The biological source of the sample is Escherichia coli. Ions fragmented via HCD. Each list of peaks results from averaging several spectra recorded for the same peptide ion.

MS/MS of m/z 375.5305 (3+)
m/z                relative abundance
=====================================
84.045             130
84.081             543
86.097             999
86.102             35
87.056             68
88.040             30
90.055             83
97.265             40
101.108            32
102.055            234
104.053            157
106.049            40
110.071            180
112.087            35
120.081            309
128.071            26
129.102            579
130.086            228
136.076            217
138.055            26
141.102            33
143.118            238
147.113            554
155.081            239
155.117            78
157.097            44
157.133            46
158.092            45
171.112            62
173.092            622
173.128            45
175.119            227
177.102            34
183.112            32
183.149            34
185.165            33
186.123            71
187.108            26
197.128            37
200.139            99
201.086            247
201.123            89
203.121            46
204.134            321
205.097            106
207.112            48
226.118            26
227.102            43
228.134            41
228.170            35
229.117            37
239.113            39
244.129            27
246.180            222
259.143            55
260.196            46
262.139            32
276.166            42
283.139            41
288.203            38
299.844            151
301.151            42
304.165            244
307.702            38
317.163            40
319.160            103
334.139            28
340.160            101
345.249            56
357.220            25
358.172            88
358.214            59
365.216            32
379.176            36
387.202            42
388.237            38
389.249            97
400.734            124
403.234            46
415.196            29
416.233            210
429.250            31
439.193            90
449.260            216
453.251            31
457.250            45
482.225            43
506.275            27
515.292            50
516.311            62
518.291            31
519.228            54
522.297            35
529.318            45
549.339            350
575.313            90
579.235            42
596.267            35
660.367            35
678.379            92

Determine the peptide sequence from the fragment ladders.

From precursor m/z 375.5305 and charge 3+, the neutral mass comes to 1123.570 Da.

The y series goes from the C-terminus, and its starting value is water plus a proton (19.018):
y1 147.113: +128.095 = K
y2 204.134: +57.021 = G
y3 319.160: +115.026 = a mass that would fit D
y4 482.225: +163.065 = Y
y5 596.267: +114.042 = N
What is left from the last y ion to MH+: 528.31 = an unread stretch

With a proton (1.007) as the starting point, the b ladder from the N-terminus reads:
b2 186.123: +185.116 = a mass that would fit G + K
b3 317.163: +131.040 = M
b4 416.233: +99.070 = V
b5 529.318: +113.085 = L/I

That gives <185.116>MVLNY<115.026>GK; these steps do not settle the rest. I and L are not distinguished.

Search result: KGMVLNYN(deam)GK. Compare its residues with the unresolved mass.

185.116 = KG (calculated 185.116)
115.026 = N(deam) (calculated 115.027)
Whole peptide: calculated 1123.570 Da, measured 1123.570.

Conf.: 99%
Ion assignments: imm(K-NH3) 84.08, imm(L/I) 86.10, imm(N) 87.06, a1 101.11, imm(M) 104.05, y1-H2O 129.10, y1-NH3 130.09, imm(Y) 136.08, y1 147.11, b2 186.12, y2-NH3 187.11, y2 204.13, y3-H2O 301.15, b3 317.16, y3 319.16, a4 388.24, b4 416.23, y4 482.23, b5 529.32, y5-NH3 579.24, y5 596.27